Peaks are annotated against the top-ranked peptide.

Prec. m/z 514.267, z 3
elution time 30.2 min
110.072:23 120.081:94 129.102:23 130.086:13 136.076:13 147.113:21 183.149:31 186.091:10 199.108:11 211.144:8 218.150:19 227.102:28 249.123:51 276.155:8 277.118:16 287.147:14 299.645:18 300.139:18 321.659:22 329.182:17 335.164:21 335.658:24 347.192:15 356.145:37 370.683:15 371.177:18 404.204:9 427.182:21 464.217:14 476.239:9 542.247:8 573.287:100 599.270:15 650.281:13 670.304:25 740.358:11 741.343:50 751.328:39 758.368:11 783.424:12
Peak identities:
y1	147.113
y2	218.150
y3	347.192
y4	476.239
y5	573.287
y5^2	287.147
y7	783.424
b8	758.368
y1-H2O	129.102
y1-NH3	130.086
y3-H2O	329.182
b4-H2O	404.204
b5-NH3	542.247
b6-NH3	599.270
b6-H2O^2	299.645
b6-NH3^2	300.139
b7-NH3	670.304
b7-H2O^2	335.164
b7-NH3^2	335.658
b8-H2O	740.358
b8-NH3	741.343
b8-H2O^2	370.683
b8-NH3^2	371.177
internal PI-CO	183.149
internal PE-CO	199.108
internal PI	211.144
internal PE	227.102
internal PEE	356.145
internal PEEA	427.182
imm(H)	110.072
Hits:
1. QGVHHGAAPIPEEAK	99%
Molecular formula: C67H105N21O21
Calculated mass: 1539.7794 Da
Backbone bonds with an ion: 6 of 14
Measured neutral mass: 1539.779 Da

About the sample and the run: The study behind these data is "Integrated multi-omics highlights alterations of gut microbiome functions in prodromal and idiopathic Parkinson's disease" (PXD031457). Proteins were subjected to digestion with trypsin. Acquisition instrument: Q Exactive HF.